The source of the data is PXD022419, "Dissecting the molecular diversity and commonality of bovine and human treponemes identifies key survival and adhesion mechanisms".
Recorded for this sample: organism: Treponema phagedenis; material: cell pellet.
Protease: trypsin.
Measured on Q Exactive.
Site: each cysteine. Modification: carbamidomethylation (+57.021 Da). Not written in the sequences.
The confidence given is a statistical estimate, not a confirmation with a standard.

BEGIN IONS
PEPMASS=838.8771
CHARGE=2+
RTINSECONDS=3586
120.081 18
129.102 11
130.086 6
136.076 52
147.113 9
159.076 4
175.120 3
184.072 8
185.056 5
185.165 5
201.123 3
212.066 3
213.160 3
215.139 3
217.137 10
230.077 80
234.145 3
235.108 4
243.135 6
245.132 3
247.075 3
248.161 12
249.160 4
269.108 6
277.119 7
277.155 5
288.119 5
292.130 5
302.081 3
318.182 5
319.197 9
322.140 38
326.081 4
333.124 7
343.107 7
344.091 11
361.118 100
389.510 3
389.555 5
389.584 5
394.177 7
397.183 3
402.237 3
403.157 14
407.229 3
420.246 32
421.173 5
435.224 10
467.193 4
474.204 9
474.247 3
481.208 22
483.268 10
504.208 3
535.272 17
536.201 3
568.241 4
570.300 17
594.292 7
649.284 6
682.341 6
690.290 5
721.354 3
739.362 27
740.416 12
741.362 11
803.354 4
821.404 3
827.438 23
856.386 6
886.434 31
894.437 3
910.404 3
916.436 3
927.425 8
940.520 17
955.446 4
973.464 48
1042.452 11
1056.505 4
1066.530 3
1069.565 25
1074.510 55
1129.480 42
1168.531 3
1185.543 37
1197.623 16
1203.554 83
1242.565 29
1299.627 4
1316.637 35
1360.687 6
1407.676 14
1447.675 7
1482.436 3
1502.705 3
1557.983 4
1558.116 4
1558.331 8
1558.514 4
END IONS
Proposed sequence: NDMIETSFGFDTATK - 0.99
PTMs: none; Chemical formula: C72H109N17O27S; Monoisotopic mass: 1675.7400 Da; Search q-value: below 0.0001; Protein match: Pyrophosphate--fructose 6-phosphate 1-phosphotransferase (pfp, A0A0B7GS32)
Peak assignments:
147.113  y1+ +K
248.161  y2+ +T
319.197  y3+ +A
420.246  y4+ +T
535.272  y5+ +D
682.341  y6+ +F
739.362  y7+ +G
886.434  y8+ +F
973.464  y9+ +S
1074.510  y10+ +T
1203.554  y11+ +E
1316.637  y12+ +I
1447.675  y13+ +M
230.077  b2+ +ND
361.118  b3+ +M
474.204  b4+ +I
129.102  y1-H2O+
130.086  y1-NH3+
402.237  y4-H2O+
721.354  y7-H2O+
955.446  y9-H2O+
1056.505  y10-H2O+
1185.543  y11-H2O+
212.066  b2-H2O+
343.107  b3-H2O+
344.091  b3-NH3+
333.124  a3+
215.139  internal IE-CO
217.137  internal MI-CO
235.108  internal SF
243.135  internal IE
245.132  internal MI
247.075  internal DM
288.119  internal DTA
292.130  internal SFG
421.173  internal GFDT
467.193  internal FGFD
120.081  imm(F)
Probably mixed in: SAYLISDADFISCSK, charge 2, m/z 838.89; its peaks: b2+ 159.076, y2+ 234.145, b3+ 322.140, y3+ 394.177, b4+ 435.224, y4+ 481.208, y5+ 594.292, y6+ 741.362, b8+ 821.404, y7+ 856.386, y8+ 927.425, y9+ 1042.452, y10+ 1129.480, y11+ 1242.565